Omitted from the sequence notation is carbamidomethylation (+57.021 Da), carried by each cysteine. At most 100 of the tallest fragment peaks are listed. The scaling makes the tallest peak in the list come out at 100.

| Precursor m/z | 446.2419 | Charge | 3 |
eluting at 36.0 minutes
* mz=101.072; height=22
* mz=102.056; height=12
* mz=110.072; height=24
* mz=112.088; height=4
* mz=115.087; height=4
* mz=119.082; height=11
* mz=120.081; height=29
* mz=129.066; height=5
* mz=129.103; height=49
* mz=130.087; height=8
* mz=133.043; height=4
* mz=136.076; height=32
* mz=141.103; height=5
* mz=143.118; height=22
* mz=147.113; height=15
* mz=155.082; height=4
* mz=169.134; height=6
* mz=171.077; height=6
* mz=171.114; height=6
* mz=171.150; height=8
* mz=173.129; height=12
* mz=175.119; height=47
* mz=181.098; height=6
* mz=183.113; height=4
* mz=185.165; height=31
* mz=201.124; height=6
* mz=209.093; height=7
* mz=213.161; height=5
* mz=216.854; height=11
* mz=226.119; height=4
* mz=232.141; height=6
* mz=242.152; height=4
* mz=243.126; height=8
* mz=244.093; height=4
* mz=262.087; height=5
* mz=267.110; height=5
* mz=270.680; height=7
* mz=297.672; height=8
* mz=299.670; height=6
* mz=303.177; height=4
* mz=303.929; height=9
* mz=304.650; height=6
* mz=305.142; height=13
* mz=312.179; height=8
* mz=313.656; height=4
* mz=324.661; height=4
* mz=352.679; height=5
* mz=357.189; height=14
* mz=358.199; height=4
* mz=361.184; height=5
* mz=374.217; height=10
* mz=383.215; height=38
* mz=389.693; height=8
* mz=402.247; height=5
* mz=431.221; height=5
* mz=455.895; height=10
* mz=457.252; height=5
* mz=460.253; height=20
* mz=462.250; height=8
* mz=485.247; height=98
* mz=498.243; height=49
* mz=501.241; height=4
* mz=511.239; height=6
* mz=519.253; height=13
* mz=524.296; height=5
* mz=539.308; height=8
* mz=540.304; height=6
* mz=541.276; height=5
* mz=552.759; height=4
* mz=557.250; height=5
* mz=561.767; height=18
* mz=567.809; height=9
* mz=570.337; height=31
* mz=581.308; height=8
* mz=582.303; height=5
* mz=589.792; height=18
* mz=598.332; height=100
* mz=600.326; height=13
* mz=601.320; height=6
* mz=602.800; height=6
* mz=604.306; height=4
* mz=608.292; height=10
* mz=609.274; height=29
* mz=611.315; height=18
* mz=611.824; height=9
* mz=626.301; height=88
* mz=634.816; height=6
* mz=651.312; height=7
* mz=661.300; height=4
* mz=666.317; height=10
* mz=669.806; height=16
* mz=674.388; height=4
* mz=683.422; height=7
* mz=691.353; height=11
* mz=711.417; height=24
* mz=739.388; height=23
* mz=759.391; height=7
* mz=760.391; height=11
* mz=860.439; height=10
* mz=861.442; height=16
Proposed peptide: RAEQLLQDAHR [0.99]
Formula: C55H93N21O18
Calculated mass: 1335.7007 Da
Error: +2.3 ppm
Share of listed intensity explained: 50%
Bond coverage: 8 of 10
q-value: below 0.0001
Precursor neutral mass: 1335.704 Da
Residues whose order the peaks leave open: R1-E3
Peak labels:
101.072	Imm-Q
102.056	Imm-E
110.072	Imm-H
112.088	Imm-R-NH3
175.119	y1
242.152	internal QL
243.126	b4²⁺
244.093	internal QD
299.670	b5²⁺
304.650	y5-H2O²⁺
305.142	y5-NH3²⁺
312.179	y2
313.656	y5²⁺
357.189	b3
383.215	y3
457.252	a4
485.247	b4
498.243	y4
570.337	a5
581.308	b5-NH3
598.332	b5
608.292	y5-H2O
609.274	y5-NH3
626.301	y5
683.422	a6
711.417	b6
739.388	y6
Probable second peptide in the scan: LVTCTGYHQVR [z=3] - b2 213.161, y3 402.247, y4 539.308, y6 759.391, y7 860.439

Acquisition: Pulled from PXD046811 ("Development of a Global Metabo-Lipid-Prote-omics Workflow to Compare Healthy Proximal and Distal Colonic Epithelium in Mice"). Species sampled: Mus musculus. Conditions of this sample: genotype: wild type; health: healthy. Digestion enzyme: trypsin. Fragmentation was carried out by HCD, with Q Exactive HF-X as the instrument.